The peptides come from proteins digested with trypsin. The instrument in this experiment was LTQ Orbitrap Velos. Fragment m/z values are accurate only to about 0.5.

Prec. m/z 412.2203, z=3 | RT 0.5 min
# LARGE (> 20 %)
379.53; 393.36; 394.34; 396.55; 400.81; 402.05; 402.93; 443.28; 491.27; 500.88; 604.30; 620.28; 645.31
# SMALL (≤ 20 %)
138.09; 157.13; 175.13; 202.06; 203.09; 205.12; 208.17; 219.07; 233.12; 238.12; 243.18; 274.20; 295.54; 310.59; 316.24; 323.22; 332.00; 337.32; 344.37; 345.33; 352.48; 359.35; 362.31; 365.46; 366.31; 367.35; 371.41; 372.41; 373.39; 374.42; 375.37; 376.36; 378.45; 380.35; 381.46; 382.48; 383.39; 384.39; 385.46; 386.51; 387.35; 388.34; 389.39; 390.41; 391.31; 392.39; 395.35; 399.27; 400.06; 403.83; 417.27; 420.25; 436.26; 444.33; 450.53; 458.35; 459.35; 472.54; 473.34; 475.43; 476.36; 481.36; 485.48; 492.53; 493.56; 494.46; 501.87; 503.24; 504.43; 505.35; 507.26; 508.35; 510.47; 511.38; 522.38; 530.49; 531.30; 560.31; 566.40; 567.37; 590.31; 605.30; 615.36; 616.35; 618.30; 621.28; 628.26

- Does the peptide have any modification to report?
  Modifications to report: none.

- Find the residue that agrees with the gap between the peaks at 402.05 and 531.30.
  Delta = 129.25; match: glutamate (E) (residue mass 129.04).

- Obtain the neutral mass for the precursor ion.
  1233.639 Da, from (m/z − 1.00728) × 3.

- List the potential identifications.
  KTNVFNEQVR (very high, 99%)

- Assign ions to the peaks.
  - y1, 175.13
- y2, 274.20
- a3, 316.24
- y5++, 323.22
- y3, 402.05
- b7++, 417.27
- b4, 443.28
- b8++, 481.36
- y8++, 503.24
- y4, 531.30
- b5, 590.31
- y5, 645.31